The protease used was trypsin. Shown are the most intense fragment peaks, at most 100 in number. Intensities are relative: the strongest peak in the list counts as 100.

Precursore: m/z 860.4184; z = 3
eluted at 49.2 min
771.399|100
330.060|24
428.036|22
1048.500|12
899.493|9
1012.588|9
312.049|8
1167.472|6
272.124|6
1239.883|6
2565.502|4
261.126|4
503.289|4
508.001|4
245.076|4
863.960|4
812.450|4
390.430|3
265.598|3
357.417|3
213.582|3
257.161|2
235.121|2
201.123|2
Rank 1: DEQGVWHGEETEAVLKPEAVAER (uncertain, 60%)
Observed mass: 2578.233 Da
Assignments: 245.08 [b2] | 771.40 [y7] | 899.49 [y8] | 1012.59 [y9] | 1167.47 [b10]